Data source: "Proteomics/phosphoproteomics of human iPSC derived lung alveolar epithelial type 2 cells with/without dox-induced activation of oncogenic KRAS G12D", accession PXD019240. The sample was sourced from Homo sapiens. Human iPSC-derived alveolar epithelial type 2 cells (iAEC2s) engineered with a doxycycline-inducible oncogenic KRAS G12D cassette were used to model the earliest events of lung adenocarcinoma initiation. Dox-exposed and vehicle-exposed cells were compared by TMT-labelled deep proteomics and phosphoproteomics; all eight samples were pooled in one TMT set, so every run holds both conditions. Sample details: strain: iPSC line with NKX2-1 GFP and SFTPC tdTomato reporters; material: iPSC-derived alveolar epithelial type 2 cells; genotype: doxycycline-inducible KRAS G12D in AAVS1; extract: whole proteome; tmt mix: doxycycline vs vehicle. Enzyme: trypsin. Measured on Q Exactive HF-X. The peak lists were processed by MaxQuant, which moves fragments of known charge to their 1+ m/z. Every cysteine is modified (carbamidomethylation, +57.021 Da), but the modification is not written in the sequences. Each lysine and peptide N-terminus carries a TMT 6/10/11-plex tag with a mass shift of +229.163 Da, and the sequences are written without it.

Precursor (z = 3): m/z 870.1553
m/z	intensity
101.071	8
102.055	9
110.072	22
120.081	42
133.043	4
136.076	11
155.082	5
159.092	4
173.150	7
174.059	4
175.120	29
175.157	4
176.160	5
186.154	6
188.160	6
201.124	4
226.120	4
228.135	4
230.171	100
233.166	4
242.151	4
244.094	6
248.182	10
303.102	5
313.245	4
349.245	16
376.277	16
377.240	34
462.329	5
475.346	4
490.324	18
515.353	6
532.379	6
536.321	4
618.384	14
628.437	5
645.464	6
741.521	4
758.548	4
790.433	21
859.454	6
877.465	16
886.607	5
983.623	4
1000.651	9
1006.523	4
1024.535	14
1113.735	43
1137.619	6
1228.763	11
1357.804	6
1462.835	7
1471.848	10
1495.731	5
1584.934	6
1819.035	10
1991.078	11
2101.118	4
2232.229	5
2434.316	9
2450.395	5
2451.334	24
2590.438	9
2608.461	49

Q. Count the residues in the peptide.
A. Number of residues: 18.

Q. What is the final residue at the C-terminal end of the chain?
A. Arginine (R).

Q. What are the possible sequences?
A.
1. FLQGDSFLNEDLNQLIKR (very high)

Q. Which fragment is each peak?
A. 175.120 = y1, 532.379 = y2, 645.464 = y3, 758.548 = y4, 886.607 = y5, 1000.651 = y6, 1113.735 = y7, 1228.763 = y8, 1357.804 = y9, 1471.848 = y10, 1584.934 = y11, 1819.035 = y13, 1991.078 = y15, 2232.229 = y17, 377.240 = b1, 490.324 = b2, 618.384 = b3, 790.433 = b5, 877.465 = b6, 1024.535 = b7, 1137.619 = b8, 1495.731 = b11, 515.353 = y2-NH3, 628.437 = y3-NH3, 741.521 = y4-NH3, 983.623 = y6-NH3, 2101.118 = y16-H2O, 859.454 = b6-H2O, 1006.523 = b7-H2O, 349.245 = a1, 462.329 = a2, 2608.461 = precursor, 228.135 = int LN, 242.151 = int LQ, 244.094 = int NE, 101.071 = Imm-Q, 102.055 = Imm-E, 120.081 = Imm-F, 230.171 = cleaved tag

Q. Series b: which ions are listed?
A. b1, b2, b3, b5, b6, b7, b8 and b11.

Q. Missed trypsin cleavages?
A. Cleavage did not occur after K17; the total is 1.